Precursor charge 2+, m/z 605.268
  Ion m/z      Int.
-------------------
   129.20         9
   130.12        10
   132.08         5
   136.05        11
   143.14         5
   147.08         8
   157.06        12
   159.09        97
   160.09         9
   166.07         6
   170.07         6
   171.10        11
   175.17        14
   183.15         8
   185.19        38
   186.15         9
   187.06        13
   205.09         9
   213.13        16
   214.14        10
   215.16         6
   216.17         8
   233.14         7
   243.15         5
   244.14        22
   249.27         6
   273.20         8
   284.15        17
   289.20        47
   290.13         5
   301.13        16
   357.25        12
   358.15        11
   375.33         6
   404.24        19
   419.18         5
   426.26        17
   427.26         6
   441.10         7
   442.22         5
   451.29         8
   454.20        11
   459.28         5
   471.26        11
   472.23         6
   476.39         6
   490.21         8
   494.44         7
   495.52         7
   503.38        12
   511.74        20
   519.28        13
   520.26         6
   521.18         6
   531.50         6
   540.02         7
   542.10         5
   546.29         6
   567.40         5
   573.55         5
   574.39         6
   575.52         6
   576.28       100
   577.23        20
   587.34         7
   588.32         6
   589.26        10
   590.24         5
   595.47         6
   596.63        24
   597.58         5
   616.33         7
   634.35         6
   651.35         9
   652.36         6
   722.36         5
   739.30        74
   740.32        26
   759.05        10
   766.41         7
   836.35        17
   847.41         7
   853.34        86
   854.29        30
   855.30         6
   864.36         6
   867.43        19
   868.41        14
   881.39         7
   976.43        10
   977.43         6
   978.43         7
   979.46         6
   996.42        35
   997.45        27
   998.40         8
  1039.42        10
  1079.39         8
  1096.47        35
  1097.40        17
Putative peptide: LGWNYGDDNR
Probability correct: 0.99
Modified residues: none | Order not shown by the fragments: none
Explained peaks:
y1: 175.17
y2: 289.20
y3: 404.24
y4: 519.28
y5: 576.28
y6: 739.30
y7: 853.34
y8: 1039.42
y9: 1096.47
b2: 171.10
b3: 357.25
b4: 471.26
b5: 634.35
y1-H2O: 157.06
y6-NH3: 722.36
y7-NH3: 836.35
y9-NH3: 1079.39
b4-NH3: 454.20
b5-H2O: 616.33
a2: 143.14
Imm-Y: 136.05
Imm-W: 159.09
y5 13C: 577.23
y6 13C: 740.32
y7 13C: 854.29
y9 13C: 1097.40

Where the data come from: Proteolysis: trypsin. The spectra come from Orbitrap Fusion, and fragmentation was by HCD. MS2 resolution: low (0.5 m/z tolerance).